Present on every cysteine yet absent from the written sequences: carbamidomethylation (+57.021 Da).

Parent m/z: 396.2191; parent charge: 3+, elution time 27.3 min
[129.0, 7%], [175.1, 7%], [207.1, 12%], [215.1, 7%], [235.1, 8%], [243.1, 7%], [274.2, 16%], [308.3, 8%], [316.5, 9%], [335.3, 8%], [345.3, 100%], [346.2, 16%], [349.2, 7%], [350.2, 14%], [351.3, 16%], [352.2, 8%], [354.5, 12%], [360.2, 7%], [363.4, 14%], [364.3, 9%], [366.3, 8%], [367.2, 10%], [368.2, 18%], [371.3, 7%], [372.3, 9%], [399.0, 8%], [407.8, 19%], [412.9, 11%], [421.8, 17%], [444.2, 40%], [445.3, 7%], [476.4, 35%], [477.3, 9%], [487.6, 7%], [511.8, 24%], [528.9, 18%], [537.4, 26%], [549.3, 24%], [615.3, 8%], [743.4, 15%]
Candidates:
#1 LKEEDQVAVR, 99%
PTMs: none
Formula: C50H87N15O18
Calculated monoisotopic mass: 1185.6354 Da
Share of listed intensity explained: 48%
Cleavages seen: 7 of 9
From protein: Putative dynein heavy chain (TCDM_03950, V5BRY4)
Protein's organism: Trypanosoma cruzi
What each peak is:
* 175.1 = y1
* 274.2 = y2
* 345.3 = y3
* 444.2 = y4
* 537.4 = y9^2
* 371.3 = b3
* 615.3 = b5
* 308.3 = b5^2
* 743.4 = b6
* 372.3 = b6^2
* 421.8 = b7^2
* 335.3 = y6-H2O^2
* 363.4 = b6-H2O^2
* 412.9 = b7-H2O^2
* 445.3 = y4 13C

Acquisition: Sample from Trypanosoma cruzi Dm28c. Recorded for this sample: strain: Dm28c; treatment: pull-down bait TcSub2. For digestion, trypsin was used. Note that the instrument was LTQ Orbitrap XL ETD. Fragment masses are of low resolution, good to about 0.5 m/z.